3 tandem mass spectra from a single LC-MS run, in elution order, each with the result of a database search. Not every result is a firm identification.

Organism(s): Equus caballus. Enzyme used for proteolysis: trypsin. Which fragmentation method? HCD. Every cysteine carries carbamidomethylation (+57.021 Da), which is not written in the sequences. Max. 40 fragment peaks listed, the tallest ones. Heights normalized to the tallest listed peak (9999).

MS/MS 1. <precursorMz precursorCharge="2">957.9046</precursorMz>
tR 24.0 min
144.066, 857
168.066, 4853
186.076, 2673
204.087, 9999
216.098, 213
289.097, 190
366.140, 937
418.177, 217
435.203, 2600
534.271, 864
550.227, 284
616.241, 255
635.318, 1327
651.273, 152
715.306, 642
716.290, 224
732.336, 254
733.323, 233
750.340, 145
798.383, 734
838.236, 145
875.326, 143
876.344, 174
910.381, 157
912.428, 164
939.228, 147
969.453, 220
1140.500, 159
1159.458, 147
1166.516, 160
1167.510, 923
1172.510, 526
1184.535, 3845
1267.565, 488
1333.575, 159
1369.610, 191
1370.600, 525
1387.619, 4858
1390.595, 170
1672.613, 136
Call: NTGN[Glycan:HexNAc2Hex2]YTVCQK
Chance of being right: 90%
Close rivals: nothing close
Mods: an N-glycan of composition HexNAc2Hex2 on N4 | Calculated mass: 1913.7936 Da | Bonds covered: 7 of 9
Peak identities: 204.087 (HexNAc oxonium); 1387.619 (Y1); 168.066 (HexNAc-2H2O oxonium); 1184.535 (Y0); 186.076 (HexNAc-H2O oxonium); 435.203 (y_3); 635.318 (y_5); 366.140 (HexHexNAc oxonium); 534.271 (y_4); 144.066 (HexNAc fragment oxonium); 798.383 (y_6); 550.227 (b_5); 732.336 (b_7-H2O); 733.323 (b_7-NH3); 969.453 (y_8); 418.177 (y_3-NH3); 216.098 (b_2); 289.097 (CQ internal); 912.428 (y_7); 910.381 (b_8); 651.273 (b_6); 750.340 (b_7)

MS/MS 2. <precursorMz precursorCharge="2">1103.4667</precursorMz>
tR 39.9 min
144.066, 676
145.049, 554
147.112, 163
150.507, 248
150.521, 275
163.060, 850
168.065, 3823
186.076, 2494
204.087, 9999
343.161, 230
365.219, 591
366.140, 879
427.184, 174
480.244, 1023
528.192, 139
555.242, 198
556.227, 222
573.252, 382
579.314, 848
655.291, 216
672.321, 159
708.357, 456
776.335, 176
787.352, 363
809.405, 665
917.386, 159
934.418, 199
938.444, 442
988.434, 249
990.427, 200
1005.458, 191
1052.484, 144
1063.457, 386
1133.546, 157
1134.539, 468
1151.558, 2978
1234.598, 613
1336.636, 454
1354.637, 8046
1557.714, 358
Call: VN[Glycan:HexNAc2Hex4]ETEVDFAK
Chance of being right: 90%
Close rivals: nothing close
Mods: an N-glycan of composition HexNAc2Hex4 on N2 | Calculated mass: 2204.9207 Da | Bonds covered: 9 of 9
Peak identities: 204.087 (HexNAc oxonium); 1354.637 (Y1); 168.065 (HexNAc-2H2O oxonium); 1151.558 (Y0); 186.076 (HexNAc-H2O oxonium); 480.244 (y_4); 366.140 (HexHexNAc oxonium); 579.314 (y_5); 144.066 (HexNAc fragment oxonium); 809.405 (y_7); 365.219 (y_3); 708.357 (y_6); 938.444 (y_8); 573.252 (b_5); 787.352 (b_7); 1557.714 (Y2); 988.434 (b_9-NH3); 343.161 (b_3); 556.227 (b_5-NH3); 655.291 (b_6-NH3); 934.418 (b_8); 555.242 (b_5-H2O); 1005.458 (b_9); 427.184 (b_4-NH3); 147.112 (y_1); 672.321 (b_6); 917.386 (b_8-NH3); 1052.484 (y_9); 528.192 (Hex2HexNAc oxonium)

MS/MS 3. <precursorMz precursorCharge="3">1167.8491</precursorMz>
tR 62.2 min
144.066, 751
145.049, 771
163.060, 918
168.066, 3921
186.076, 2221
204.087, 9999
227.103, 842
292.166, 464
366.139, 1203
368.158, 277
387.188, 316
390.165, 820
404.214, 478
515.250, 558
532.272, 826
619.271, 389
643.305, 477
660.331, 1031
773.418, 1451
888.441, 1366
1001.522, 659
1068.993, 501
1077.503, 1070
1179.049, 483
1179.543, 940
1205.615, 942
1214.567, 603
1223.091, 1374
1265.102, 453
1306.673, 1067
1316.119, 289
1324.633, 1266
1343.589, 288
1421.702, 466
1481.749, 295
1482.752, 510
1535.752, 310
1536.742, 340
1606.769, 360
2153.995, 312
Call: no reliable match